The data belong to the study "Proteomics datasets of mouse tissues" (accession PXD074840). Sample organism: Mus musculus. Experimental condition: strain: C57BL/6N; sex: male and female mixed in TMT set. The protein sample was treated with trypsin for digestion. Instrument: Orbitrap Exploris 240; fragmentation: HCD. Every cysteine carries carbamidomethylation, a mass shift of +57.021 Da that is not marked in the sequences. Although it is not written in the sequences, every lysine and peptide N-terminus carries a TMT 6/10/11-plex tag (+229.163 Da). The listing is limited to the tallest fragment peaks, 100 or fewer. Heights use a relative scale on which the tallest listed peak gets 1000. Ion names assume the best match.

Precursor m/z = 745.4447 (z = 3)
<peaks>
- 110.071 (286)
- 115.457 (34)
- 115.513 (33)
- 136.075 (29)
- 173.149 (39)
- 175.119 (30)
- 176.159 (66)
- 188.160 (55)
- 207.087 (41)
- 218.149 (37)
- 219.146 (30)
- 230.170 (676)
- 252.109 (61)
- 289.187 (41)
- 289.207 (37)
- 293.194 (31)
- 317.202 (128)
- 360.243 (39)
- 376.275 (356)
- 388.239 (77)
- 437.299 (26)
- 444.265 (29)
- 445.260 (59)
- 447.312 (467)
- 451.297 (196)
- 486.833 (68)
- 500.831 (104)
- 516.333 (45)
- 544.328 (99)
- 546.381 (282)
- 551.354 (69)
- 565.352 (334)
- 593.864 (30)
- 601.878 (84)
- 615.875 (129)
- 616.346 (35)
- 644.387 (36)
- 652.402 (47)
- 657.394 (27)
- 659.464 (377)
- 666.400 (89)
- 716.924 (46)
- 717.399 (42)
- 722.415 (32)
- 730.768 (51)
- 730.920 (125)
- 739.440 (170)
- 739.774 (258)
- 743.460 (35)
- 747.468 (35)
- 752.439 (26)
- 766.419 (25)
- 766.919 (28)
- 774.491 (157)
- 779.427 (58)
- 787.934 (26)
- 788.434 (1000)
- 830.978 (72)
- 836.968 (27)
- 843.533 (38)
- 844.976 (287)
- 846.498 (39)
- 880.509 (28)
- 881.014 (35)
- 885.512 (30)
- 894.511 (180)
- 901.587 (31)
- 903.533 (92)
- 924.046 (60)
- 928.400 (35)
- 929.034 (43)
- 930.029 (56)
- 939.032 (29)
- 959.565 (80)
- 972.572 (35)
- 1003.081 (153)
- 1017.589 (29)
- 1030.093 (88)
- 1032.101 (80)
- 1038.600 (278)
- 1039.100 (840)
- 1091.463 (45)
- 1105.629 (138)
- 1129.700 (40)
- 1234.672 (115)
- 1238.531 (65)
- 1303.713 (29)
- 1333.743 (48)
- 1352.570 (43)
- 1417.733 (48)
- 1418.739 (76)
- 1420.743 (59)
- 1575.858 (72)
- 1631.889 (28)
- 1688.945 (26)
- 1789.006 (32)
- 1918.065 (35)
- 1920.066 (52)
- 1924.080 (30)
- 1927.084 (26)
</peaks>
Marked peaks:
ion	m/z
y1	376.275
y2	447.312
y3	546.381
y4	659.464
y5	774.491
y6	903.533
y8	1105.629
y9	1234.672
y10	1333.743
y13 2+	924.046
y14 2+	959.565
b1	317.202
b2	388.239
b3	445.260
b4	544.328
b5	901.587
b5 2+	451.297
b6 2+	500.831
b7	1129.700
b7 2+	565.352
b8 2+	615.875
b9 2+	666.400
b10 2+	730.920
b11	1575.858
b11 2+	788.434
b12	1688.945
b12 2+	844.976
b13 2+	894.511
b14 2+	930.029
b9-H2O 2+	657.394
b11-H2O 2+	779.427
a1	289.207
a2	360.243
a4	516.333
prec-H2O 3+	739.440
prec-NH3 3+	739.774
whole tag	230.170
Rank 1: SAGVKVETTEDLVAK [99%]
PTMs: only the fixed ones
Molecular formula: C90[13C]12H175N20[15N]3O31
Calculated monoisotopic mass: 2233.3138 Da
Precursor error: -0.7 ppm
Intensity explained: 62%
Bonds covered: 14 of 14
Observed mass: 2233.312 Da